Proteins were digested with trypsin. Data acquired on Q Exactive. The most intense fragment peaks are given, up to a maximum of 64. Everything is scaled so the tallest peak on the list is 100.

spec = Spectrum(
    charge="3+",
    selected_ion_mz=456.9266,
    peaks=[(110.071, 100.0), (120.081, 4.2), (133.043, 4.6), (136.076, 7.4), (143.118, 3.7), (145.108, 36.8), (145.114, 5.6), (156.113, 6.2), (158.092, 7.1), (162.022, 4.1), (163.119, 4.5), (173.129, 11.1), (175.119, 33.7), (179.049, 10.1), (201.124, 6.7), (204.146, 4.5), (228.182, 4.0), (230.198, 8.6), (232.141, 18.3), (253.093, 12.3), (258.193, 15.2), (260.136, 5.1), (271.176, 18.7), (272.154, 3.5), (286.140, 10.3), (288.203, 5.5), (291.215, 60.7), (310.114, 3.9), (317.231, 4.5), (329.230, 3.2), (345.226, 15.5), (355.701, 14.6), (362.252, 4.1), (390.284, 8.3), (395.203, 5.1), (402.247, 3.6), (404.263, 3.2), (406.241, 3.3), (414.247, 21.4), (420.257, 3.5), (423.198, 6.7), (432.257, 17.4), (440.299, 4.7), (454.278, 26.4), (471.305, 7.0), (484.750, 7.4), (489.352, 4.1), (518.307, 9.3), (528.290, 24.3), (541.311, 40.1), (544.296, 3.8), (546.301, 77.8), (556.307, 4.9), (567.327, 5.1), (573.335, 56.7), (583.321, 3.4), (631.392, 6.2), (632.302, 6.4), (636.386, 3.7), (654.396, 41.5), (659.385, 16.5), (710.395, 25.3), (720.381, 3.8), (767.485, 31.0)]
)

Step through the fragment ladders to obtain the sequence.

The neutral mass of the precursor (m/z 456.9266, 3+) is 1367.758 Da.

y ladder (C-terminus first), start = water + proton (19.018):
y1 175.119: +156.101 = R
y2 288.203: +113.084 = L/I
y ion 573.335: +285.132 = a gap that may be E + R, or V + W (this step gives no order)
y ion 710.395: +137.060 = H
Gap between the last y ion and the whole peptide (MH+): 658.37 = unidentified residues

Starting from a proton (1.007), the b series reads from the N-terminus:
b1 232.141: +231.134 = S with the terminal +144.10
b2 345.226: +113.085 = L/I
b3 432.257: +87.031 = S
b4 546.301: +114.044 = N
b5 659.385: +113.084 = L/I

These steps get as far as (itraq4)-SLSNLH[gap 285.132]LR, leaving the gaps open. Leu and Ile weigh the same, so both are written L.

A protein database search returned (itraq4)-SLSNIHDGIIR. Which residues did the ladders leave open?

Gap 285.132 -> DGI (285.132)
The whole peptide comes to 1367.764 Da, against 1367.758 measured.

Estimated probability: 99%
Fragment ions: 175.12 y1, 288.20 y2, 573.34 y5, 710.40 y6, 355.70 y6++, 232.14 b1, 345.23 b2, 432.26 b3, 546.30 b4, 659.39 b5, 484.75 b8++, 158.09 y1-NH3, 271.18 y2-NH3, 440.30 y4-H2O, 556.31 y5-NH3, 414.25 b3-H2O, 528.29 b4-H2O, 204.15 a1, 317.23 a2, 404.26 a3, 518.31 a4, 631.39 a5, 173.13 LS-CO internal, 201.12 LS internal, 253.09 HD internal, 286.14 DGI internal, 310.11 HDG internal, 423.20 IHDG internal, 110.07 imm H, 145.11 cleaved tag